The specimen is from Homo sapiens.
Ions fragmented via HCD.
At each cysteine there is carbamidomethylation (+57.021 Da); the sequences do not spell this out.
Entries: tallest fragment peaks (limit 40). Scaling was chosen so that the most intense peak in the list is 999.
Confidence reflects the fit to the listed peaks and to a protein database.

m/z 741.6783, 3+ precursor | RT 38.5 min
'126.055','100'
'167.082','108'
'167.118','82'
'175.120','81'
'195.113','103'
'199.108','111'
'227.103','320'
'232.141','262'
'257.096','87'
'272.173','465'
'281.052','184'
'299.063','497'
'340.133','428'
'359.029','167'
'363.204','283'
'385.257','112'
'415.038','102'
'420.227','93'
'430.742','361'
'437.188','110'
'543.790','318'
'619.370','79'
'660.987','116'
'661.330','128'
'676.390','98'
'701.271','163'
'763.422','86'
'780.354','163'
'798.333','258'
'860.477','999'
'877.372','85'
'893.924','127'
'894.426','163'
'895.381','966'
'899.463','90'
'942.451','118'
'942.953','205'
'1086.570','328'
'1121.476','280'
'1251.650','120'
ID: [Gln->pyro-Glu]-QMPPPAGGTSDDPEPSGPHLPR
Confidence in the match: strong
Monoisotopic mass: 2222.0062 Da; Error: +3.1 ppm; Explained intensity: 58%; Bond coverage: 11 of 21; Protein's organism: Homo sapiens; Observed mass: 2222.013 Da; Order not fixed by the main ion series: Q1-M2, P5-D12, P13-E14, P18-H19
Fragment assignments:
* 167.118 = int. PP-28
* 175.120 = y1
* 195.113 = int. PP
* 199.108 = int. PE-28
* 227.103 = int. PE
* 272.173 = y2
* 340.133 = b3
* 363.204 = int. PPPA
* 385.257 = y3
* 420.227 = int. PPPAG
* 430.742 = y8^2
* 437.188 = b4
* 543.790 = y10^2
* 619.370 = y5
* 660.987 = y20^3
* 676.390 = y6
* 763.422 = y7
* 860.477 = y8
* 893.924 = y18^2
* 894.426 = y18^2 isotope
* 942.451 = y19^2
* 942.953 = y19^2 isotope
* 1086.570 = y10